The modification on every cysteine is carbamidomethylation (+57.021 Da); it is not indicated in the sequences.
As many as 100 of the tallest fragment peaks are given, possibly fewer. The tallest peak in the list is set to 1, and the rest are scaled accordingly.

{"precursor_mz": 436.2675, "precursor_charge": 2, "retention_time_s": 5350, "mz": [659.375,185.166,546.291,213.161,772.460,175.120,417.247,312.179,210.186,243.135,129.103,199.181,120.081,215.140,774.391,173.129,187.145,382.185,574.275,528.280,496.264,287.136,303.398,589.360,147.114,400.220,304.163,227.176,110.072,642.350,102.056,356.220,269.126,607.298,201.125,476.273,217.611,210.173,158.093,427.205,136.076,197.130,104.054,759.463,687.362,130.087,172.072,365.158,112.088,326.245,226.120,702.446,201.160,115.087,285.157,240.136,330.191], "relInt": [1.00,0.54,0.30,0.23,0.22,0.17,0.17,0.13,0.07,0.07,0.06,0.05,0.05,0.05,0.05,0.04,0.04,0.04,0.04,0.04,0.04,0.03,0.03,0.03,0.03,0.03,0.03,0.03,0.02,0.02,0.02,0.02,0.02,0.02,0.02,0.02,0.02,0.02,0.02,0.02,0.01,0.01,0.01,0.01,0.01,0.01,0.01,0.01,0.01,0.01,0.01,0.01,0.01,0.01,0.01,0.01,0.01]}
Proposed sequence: VLLEIER
Match probability: 0.99
PTMs: none | Precursor mass error: +3.4 ppm | Backbone bonds with an ion: 6 of 6 | Observed mass: 870.520 Da
What each peak is: 175.120 y1; 304.163 y2; 417.247 y3; 546.291 y4; 659.375 y5; 330.191 y5^2; 772.460 y6; 213.161 b2; 326.245 b3; 158.093 y1-NH3; 287.136 y2-NH3; 400.220 y3-NH3; 528.280 y4-H2O; 642.350 y5-NH3; 185.166 a2; 199.181 internal-LL-CO; 215.140 internal-LE-CO; 227.176 internal-LL; 243.135 internal-LE; 356.220 internal-LLE; 102.056 imm E; 112.088 imm R-NH3
Probably co-isolated: NGLLSLEK (2+, m/z 437.26): 147.114 y1; 172.072 b2; 285.157 b3; 476.273 y4; 589.360 y5; 702.446 y6; 759.463 y7

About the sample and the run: Organism of origin: Drosophila melanogaster. Enzyme: trypsin. Fragmentation mode: HCD.